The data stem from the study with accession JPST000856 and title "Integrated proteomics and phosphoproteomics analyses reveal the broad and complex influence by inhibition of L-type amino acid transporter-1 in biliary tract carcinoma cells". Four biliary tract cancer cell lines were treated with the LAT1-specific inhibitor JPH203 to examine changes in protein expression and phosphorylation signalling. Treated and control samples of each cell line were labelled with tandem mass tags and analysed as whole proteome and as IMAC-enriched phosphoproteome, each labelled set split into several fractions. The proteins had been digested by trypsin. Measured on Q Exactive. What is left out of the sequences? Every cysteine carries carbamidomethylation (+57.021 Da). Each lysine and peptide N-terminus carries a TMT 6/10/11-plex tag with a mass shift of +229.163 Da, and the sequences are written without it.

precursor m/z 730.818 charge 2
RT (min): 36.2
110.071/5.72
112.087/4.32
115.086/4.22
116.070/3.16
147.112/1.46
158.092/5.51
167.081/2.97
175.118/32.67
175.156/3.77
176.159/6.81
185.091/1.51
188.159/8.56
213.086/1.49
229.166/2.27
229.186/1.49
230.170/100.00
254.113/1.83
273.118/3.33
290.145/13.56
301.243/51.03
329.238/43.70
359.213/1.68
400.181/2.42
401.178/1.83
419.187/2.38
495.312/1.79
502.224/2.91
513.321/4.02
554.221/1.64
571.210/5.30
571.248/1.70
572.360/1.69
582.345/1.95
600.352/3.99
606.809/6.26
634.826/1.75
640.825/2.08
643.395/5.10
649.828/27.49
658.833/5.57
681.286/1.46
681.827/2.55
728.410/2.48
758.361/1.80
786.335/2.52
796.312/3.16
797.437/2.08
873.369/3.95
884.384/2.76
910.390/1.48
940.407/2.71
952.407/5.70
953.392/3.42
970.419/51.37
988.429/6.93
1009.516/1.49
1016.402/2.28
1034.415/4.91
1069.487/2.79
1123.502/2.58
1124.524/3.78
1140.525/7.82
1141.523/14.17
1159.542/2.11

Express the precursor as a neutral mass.
With 1.00728 as the proton mass, (m/z − 1.00728) × 2 = 1459.621 Da.

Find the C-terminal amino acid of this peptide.
It is arginine (R).

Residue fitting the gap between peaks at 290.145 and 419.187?
The gap comes to 129.042. The residue that fits is glutamate (E), residue mass 129.043.

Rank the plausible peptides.
* VPSSQS(+79.97)M(+15.99)EDR (prob. 98%)

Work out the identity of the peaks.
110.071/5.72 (?)
112.087/4.32 (imm. R-NH3)
115.086/4.22 (?)
116.070/3.16 (?)
147.112/1.46 (?)
158.092/5.51 (y_1-NH3)
167.081/2.97 (?)
175.118/32.67 (y_1)
175.156/3.77 (?)
176.159/6.81 (?)
185.091/1.51 (?)
188.159/8.56 (?)
213.086/1.49 (?)
229.166/2.27 (?)
229.186/1.49 (?)
230.170/100.00 (whole tag)
254.113/1.83 (?)
273.118/3.33 (y_2-NH3)
290.145/13.56 (y_2)
301.243/51.03 (a_1)
329.238/43.70 (b_1)
359.213/1.68 (?)
400.181/2.42 (internal PSSQ)
401.178/1.83 (y_3-H2O)
419.187/2.38 (y_3)
495.312/1.79 (b_3-H2O)
502.224/2.91 (y_4-CH4SO)
513.321/4.02 (b_3)
554.221/1.64 (?)
571.210/5.30 (?)
571.248/1.70 (?)
572.360/1.69 (a_4)
582.345/1.95 (b_4-H2O)
600.352/3.99 (b_4)
606.809/6.26 (?)
634.826/1.75 (?)
640.825/2.08 (?)
643.395/5.10 (?)
649.828/27.49 (?)
658.833/5.57 (?)
681.286/1.46 (?)
681.827/2.55 (precursor-H3PO4 2+)
728.410/2.48 (b_5)
758.361/1.80 (?)
786.335/2.52 (?)
796.312/3.16 (?)
797.437/2.08 (b_6-H3PO4)
873.369/3.95 (?)
884.384/2.76 (?)
910.390/1.48 (?)
940.407/2.71 (?)
952.407/5.70 (?)
953.392/3.42 (?)
970.419/51.37 (?)
988.429/6.93 (?)
1009.516/1.49 (?)
1016.402/2.28 (?)
1034.415/4.91 (y_9-H3PO4)
1069.487/2.79 (?)
1123.502/2.58 (?)
1124.524/3.78 (?)
1140.525/7.82 (?)
1141.523/14.17 (?)
1159.542/2.11 (?)